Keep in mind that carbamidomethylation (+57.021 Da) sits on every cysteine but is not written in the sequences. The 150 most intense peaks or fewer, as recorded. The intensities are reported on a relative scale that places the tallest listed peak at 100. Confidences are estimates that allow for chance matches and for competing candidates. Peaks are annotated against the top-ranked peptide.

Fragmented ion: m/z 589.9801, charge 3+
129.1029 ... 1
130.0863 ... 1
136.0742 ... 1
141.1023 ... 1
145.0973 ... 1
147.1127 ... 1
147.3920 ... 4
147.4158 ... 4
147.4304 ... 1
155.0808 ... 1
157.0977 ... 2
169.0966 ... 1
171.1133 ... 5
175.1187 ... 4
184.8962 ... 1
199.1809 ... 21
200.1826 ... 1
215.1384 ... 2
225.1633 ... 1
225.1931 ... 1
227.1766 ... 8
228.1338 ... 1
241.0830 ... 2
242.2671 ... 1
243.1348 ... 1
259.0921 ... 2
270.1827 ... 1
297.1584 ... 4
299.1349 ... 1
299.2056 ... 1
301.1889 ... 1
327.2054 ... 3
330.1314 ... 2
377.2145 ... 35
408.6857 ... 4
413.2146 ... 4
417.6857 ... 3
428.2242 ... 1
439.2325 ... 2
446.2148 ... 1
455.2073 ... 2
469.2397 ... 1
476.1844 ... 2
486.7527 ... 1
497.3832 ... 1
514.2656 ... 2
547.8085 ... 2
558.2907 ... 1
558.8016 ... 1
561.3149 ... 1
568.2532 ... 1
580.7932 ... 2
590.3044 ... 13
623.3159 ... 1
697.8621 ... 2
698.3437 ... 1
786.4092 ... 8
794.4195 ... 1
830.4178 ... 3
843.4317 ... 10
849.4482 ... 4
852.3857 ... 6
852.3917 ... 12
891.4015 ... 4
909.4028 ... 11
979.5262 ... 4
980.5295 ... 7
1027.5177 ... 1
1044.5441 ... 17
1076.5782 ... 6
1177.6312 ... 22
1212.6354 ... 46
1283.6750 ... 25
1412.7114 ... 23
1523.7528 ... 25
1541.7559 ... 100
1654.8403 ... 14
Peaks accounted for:
  175.12 y1
  561.31 y4
  1044.54 y9
  558.29 y10^2
  1212.64 y11
  1283.68 y12
  1412.71 y13
  1541.76 y14
  1654.84 y15
  227.18 b2
  1027.52 y9-17
  514.27 y9-17^2
  697.86 y13-18^2
  698.34 y13-17^2
  1523.75 y14-18
  199.18 a2
  141.10 int. AP-28
  155.08 int. PG
  169.10 int. AP
  171.11 int. GI
  215.14 int. IE-28
  241.08 int. EE-18
  243.13 int. IE
  259.09 int. EE
  330.13 int. EEA
  200.18 a2 M+1
Call: IIEEAPAPGISEETRR
ID confidence: 60%
Runners-up: IIEEAPAPGLSEETRR (confidence 35%)

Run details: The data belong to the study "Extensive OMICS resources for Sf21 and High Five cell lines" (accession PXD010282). Organisms in this study: Spodoptera frugiperda and Trichoplusia ni. Recorded for this sample: strain: High Five; material: cells; extract: tryptic peptides, high pH reversed-phase prefractionated; method: MaxQuant Andromeda peak list, HCD FTMS. The digesting enzyme was trypsin. Multiply charged fragments may be listed at their singly charged m/z, since the data were charge-deconvoluted.